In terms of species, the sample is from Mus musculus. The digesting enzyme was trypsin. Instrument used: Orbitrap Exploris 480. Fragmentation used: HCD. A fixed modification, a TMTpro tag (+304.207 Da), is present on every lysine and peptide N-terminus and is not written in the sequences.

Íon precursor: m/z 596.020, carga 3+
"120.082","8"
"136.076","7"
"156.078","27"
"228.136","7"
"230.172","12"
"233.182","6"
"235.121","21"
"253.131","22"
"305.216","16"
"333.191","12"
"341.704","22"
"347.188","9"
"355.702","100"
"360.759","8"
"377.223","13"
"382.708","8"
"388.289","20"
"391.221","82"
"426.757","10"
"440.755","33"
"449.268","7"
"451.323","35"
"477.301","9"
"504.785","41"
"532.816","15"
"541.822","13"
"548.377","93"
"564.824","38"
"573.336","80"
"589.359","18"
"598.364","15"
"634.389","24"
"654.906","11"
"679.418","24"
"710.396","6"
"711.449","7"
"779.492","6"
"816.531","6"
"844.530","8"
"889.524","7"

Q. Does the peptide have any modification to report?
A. None to report.

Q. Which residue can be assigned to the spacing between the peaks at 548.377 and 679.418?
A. The distance between the peaks is 131.041, which fits the residue mass of methionine (M), 131.040.

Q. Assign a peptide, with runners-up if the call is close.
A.
#1 GPNHAVQVMPK: 0.99

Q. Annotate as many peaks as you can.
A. [(355.70, "b4 2+"), (548.38, "y2"), (391.22, "b5 2+"), (573.34, "b3"), (504.79, "b7 2+"), (451.32, "y1"), (440.76, "b6 2+"), (679.42, "y3"), (305.22, "intact tag"), (347.19, "b4-NH3 2+"), (382.71, "b5-NH3 2+"), (889.52, "y5-NH3"), (228.14, "VQ internal"), (710.40, "b4")]

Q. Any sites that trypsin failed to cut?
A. None present.

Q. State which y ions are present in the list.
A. y1, y2 and y3.

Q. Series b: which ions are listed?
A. b3, b4, b5, b6 and b7.